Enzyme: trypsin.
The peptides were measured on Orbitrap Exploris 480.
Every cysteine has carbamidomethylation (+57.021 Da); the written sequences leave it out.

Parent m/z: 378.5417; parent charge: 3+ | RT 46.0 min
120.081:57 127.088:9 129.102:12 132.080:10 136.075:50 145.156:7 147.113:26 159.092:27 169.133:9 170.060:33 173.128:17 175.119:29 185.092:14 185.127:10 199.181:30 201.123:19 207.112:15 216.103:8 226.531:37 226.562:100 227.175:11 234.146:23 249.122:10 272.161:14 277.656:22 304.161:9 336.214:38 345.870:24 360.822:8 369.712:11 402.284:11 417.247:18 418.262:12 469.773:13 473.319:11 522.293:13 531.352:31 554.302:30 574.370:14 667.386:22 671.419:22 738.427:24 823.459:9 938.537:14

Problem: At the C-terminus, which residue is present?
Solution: Arginine, R.

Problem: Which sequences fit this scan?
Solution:
1. WEFPTAVKR, probability 0.99

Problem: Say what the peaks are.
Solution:
120.08: immonium F
159.09: immonium W
175.12: y1
272.16: internal-TAV
336.21: y6++
402.28: y3
473.32: y4
574.37: y5
671.42: y6
Another precursor seems to contribute: VPSLAIHLER (3+, m/z 378.89): y2 304.16, y3 417.25, y4 554.30, y5 667.39, y6 738.43, y8 938.54